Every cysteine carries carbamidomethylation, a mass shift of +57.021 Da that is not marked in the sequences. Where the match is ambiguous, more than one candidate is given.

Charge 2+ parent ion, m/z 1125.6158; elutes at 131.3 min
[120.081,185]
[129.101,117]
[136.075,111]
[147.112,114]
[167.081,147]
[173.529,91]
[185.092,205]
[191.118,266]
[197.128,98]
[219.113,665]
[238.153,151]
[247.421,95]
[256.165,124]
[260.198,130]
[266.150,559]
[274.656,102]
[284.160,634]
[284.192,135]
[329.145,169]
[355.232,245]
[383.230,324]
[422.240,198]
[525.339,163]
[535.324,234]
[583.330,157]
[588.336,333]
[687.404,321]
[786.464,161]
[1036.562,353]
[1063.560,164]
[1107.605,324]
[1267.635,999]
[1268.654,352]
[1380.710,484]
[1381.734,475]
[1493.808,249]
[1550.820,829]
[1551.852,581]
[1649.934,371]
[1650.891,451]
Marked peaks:
147.112,y1
260.198,y2
588.336,y5
687.404,y6
786.464,y7
1036.562,y9
1107.605,y10
1267.635,y11
1380.710,y12
1493.808,y13
1550.820,y14
219.113,b2
129.101,y1-H2O
583.330,b6-H2O
191.118,a2
167.081,internal-PS-H2O
185.092,internal-PS
197.128,internal-VP
256.165,internal-VVG
266.150,internal-VPS-H2O
284.160,internal-VPS
329.145,internal-VND
383.230,internal-VPSV
120.081,imm. F
136.075,imm. Y
Candidates:
  AFVPSVVGLICASYVVNDVLK 99%
Chemical formula: C104H168N24O29S
Theoretical neutral mass: 2249.2130 Da
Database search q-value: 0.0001
Precursor neutral mass: 2249.217 Da
Peptide ends: one end was not made by the enzyme
Order not fixed by the main ion series: A1-F2, V3-V7, S13-Y14, N17-V19

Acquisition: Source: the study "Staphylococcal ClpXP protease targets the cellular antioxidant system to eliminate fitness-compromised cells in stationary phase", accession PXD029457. The sample was taken from Staphylococcus aureus. Digestion enzyme: trypsin. Acquisition was done on Orbitrap Fusion Lumos.